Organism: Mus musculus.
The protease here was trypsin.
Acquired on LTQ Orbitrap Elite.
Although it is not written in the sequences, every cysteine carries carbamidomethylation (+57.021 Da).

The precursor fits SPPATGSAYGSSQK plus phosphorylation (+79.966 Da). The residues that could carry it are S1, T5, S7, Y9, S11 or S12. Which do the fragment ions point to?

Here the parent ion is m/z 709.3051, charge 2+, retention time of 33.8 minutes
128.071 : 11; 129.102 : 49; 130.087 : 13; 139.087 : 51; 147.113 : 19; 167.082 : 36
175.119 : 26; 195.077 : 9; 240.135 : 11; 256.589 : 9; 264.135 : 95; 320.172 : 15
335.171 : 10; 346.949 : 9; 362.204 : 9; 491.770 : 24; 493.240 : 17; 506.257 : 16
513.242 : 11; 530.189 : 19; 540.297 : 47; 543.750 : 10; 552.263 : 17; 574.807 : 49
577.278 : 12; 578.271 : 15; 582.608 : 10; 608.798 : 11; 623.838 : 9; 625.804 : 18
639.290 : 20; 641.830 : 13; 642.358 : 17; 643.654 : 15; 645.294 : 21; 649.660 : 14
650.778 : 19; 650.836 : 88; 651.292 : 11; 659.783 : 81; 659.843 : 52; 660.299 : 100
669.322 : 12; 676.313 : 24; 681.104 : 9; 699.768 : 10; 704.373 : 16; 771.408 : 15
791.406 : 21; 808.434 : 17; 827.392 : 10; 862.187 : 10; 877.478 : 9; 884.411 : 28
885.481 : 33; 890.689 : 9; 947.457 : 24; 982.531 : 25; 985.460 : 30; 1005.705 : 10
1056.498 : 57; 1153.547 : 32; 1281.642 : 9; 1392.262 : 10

Placement on S1 fits y10 at 985.460, y11 at 1056.498 and y12 at 1153.547; placement on T5 does not. Agreement with y10 at 985.460, y11 at 1056.498 and y12 at 1153.547 is found for S1 but not for S7. The observation of y10 at 985.460, y11 at 1056.498 and y12 at 1153.547 is consistent with S1 and inconsistent with Y9. With the modification at S1, the peptide reads S[Phospho]PPATGSAYGSSQK.

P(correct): 99%
Labelled peaks:
mz,ion
129.102,y1-H2O
130.087,y1-NH3
147.113,y1
167.082,b2-H3PO4
264.135,b3-H3PO4
335.171,b4-H3PO4
362.204,y3
506.257,y5
577.278,y12^2
625.804,y13^2
669.322,y6
827.392,y8
884.411,y9
985.460,y10
1056.498,y11
1153.547,y12